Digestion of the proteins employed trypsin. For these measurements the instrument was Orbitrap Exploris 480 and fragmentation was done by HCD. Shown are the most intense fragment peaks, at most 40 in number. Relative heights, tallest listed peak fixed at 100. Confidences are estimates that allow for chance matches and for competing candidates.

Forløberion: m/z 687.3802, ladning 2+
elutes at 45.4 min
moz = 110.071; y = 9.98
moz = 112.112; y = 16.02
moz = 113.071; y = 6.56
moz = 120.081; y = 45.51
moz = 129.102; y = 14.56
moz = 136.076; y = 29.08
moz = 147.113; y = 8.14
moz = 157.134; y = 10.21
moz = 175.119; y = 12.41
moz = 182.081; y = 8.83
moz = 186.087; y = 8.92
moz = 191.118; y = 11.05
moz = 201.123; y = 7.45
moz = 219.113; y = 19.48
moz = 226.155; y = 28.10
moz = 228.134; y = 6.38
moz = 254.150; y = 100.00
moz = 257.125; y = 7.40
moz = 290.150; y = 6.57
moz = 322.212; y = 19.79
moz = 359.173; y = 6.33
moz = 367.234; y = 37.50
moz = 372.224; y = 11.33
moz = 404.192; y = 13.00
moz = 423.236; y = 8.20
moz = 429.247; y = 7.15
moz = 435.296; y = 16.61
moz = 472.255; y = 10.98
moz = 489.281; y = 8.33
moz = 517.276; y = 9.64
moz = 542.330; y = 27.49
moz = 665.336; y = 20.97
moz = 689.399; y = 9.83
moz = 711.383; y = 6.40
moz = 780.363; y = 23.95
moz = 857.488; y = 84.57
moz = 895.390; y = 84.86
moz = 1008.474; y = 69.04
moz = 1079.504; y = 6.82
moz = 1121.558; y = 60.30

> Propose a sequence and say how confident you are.
  FAANLPAFPANLK, 0.99

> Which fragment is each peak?
120.081 (immonium F) | 129.102 (y1-H2O) | 147.113 (y1) | 191.118 (a2) | 219.113 (b2) | 257.125 (internal AAN) | 290.150 (b3) | 404.192 (b4) | 429.247 (y8^2) | 489.281 (a5) | 517.276 (b5) | 542.330 (y5) | 689.399 (y6) | 857.488 (y8)